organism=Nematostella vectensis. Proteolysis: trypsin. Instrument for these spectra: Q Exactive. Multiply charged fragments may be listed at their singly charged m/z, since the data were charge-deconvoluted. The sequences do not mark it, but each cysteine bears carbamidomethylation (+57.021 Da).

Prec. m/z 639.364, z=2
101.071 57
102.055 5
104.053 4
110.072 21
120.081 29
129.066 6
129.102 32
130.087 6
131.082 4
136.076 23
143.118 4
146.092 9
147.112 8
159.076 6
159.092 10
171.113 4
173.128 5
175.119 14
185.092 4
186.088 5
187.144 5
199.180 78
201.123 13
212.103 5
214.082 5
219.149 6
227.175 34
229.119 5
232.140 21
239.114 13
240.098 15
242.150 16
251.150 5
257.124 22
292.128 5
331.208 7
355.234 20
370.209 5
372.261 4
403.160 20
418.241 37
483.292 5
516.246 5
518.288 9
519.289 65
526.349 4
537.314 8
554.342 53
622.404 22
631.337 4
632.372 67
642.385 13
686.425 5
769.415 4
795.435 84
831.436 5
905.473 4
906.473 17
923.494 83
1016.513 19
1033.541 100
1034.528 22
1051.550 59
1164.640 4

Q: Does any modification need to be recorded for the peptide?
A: None.

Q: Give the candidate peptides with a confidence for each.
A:
1) LLQQYLTSVGR	0.99

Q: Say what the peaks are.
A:
* 175.119 = y1
* 232.140 = y2
* 331.208 = y3
* 418.241 = y4
* 519.289 = y5
* 632.372 = y6
* 795.435 = y7
* 923.494 = y8
* 1051.550 = y9
* 1164.640 = y10
* 227.175 = b2
* 355.234 = b3
* 483.292 = b4
* 906.473 = y8-NH3
* 1033.541 = y9-H2O
* 1034.528 = y9-NH3
* 199.180 = a2
* 242.150 = internal LQ
* 257.124 = internal QQ
* 292.128 = internal QY
* 370.209 = internal LQQ
* 101.071 = imm Q
* 136.076 = imm Y

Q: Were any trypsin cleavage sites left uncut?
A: None present.

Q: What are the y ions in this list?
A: y1, y2, y3, y4, y5, y6, y7, y8, y9 and y10.

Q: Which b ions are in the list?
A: b2, b3 and b4.

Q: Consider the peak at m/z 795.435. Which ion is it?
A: You are looking at y7 at m/z 795.435, which corresponds to the last 7 residues (YLTSVGR), charge 1+.